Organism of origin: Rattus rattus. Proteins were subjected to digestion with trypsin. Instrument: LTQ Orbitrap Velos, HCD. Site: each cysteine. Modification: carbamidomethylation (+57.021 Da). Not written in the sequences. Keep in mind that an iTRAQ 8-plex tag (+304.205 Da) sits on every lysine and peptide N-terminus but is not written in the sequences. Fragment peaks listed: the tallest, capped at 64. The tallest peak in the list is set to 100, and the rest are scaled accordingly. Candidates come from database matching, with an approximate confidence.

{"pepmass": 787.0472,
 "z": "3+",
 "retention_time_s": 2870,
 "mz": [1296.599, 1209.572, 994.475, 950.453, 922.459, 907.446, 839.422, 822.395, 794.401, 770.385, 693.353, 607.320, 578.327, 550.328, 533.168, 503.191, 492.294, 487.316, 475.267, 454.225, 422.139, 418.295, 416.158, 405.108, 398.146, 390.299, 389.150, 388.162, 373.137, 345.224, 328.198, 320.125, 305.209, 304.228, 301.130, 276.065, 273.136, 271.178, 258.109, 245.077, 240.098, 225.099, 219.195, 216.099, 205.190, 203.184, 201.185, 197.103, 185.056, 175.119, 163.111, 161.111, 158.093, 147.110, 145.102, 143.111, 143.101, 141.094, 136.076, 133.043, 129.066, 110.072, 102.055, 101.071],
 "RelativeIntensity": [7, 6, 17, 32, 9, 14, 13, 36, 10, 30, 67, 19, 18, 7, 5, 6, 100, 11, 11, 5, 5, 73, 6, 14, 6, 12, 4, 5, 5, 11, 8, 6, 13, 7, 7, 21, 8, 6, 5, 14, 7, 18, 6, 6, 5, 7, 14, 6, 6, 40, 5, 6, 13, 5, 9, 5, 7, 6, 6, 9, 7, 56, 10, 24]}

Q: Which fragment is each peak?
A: y1+ +R at 175.119; y3+ +GL at 345.224; y4+ +F at 492.294; y5+ +D at 607.320; y6+ +Y at 770.385; y7+ +H at 907.446; y7++ at 454.225; y8+ +S at 994.475; y10+ +SQ at 1209.572; y11+ +S at 1296.599; b1+ +L at 418.295; b2+ +C at 578.327; b3+ +D at 693.353; b4+ +E at 822.395; b5+ +Q at 950.453; y1-NH3+ at 158.093; y2-NH3+ at 271.178; y3-NH3+ at 328.198; y4-NH3+ at 475.267; a1+ at 390.299; a2+ at 550.328; a4+ at 794.401; a5+ at 922.459; int SH-CO at 197.103; int SQ at 216.099; int SH at 225.099; int EQ-H2O at 240.098; int DE at 245.077; int EQ at 258.109; int HY-CO at 273.136; int CD at 276.065; int HY at 301.130; int DFG at 320.125; int DEQ at 373.137; int SHY at 388.162; int CDE at 405.108; int HYD at 416.158; int SHYD at 503.191; int CDEQ at 533.168; imm(Q) at 101.071; imm(E) at 102.055; imm(H) at 110.072; imm(C(cam)) at 133.043; imm(Y) at 136.076; intact tag at 305.209

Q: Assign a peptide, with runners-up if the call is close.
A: LCDEQLSSQSHYDFGLR
Assignment confidence: high

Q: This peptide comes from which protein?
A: Cytoplasmic dynein 1 heavy chain 1 (Dync1h1, P38650, Rattus norvegicus), residues 2073 to 2089 (shared; other genes: 1).

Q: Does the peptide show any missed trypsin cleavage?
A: No missed cleavages.

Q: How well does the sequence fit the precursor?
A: By calculation the m/z is 787.0478, which means an error of -0.8 ppm.